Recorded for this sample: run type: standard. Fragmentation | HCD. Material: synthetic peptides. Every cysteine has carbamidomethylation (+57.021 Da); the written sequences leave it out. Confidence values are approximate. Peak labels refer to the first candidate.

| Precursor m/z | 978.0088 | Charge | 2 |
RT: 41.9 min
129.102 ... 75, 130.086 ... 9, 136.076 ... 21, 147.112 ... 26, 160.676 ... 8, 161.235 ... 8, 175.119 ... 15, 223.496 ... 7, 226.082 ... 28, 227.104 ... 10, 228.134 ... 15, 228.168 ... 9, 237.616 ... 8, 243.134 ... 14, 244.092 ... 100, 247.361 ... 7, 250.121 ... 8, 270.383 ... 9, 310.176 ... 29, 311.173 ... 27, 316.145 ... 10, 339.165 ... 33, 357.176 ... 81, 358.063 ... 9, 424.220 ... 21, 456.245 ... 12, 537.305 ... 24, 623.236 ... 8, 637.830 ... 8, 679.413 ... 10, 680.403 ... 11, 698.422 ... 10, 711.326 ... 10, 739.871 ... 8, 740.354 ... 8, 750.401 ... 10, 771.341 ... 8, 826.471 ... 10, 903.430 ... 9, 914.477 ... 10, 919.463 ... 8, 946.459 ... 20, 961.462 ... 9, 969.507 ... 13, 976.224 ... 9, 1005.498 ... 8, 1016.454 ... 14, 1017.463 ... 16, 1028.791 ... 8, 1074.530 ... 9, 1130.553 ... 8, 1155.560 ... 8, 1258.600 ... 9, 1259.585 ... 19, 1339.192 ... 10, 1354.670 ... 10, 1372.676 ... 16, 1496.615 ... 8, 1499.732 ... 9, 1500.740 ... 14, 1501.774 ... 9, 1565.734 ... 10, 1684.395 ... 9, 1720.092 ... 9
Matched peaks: 244.092 = b2 | 357.176 = b3 | 129.102 = y1-H2O | 339.165 = b3-H2O | 310.176 = y2 | 226.082 = b2-H2O | 147.112 = y1 | 537.305 = y4 | 424.220 = y3 | 136.076 = Y immonium | 1017.463 = y8 isotope | 228.134 = internal NL | 1016.454 = y8 | 243.134 = internal IE | 969.507 = parent-NH3²⁺ | 456.245 = b4 | 680.403 = b6-NH3 | 750.401 = y12²⁺ | 826.471 = b7 | 679.413 = b6-H2O | 1354.670 = y11-NH3 | 130.086 = y1-NH3 | 1258.600 = y10 | 228.168 = internal VK
Peptide candidates:
1. ENLVKIEINYSDLNYK	99%
Modifications: none
Molecular formula: C88H139N21O29
Calculated mass: 1954.0048 Da
Explained intensity: 60%
Residues whose order the peaks leave open: E1-N2, K5-I6, N9-D12